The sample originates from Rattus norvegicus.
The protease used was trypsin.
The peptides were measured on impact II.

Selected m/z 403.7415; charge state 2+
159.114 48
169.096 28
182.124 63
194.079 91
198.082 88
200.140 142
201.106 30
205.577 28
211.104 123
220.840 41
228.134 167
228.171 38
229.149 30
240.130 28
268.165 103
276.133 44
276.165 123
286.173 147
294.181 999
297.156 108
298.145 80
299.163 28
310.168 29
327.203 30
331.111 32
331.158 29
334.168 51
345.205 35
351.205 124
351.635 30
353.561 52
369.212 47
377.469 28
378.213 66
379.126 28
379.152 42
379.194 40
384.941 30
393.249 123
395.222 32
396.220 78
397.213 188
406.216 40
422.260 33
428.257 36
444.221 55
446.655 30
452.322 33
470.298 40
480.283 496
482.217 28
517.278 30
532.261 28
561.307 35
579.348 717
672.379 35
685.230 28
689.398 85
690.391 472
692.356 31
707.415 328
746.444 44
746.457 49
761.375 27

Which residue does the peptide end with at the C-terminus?
Lysine (K)

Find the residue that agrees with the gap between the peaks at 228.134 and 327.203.
A residue mass of 99.068, that of valine (V), matches the observed gap of 99.069.

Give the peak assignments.
y(2) +FK 294.181; y(3) +V 393.249; y(4) +S 480.283; y(5) +V 579.348; y(6) +Q 707.415; b(2) +VQ 228.134; b(3) +V 327.203; y(6)-H2O 689.398; y(6)-H2O++ 345.205; b(4)-H2O 396.220; b(4)-NH3 397.213; a(2) 200.140; int. VSV-H2O 268.165; int. VSV 286.173

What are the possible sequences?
{"VQVSVFK": "99%"}

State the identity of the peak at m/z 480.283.
The peak at m/z 480.283 is the ion y(4), which here means the last 4 residues (SVFK), charge 1+.

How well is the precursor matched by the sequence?
Against the calculated m/z of 403.7422, the error is -1.7 ppm.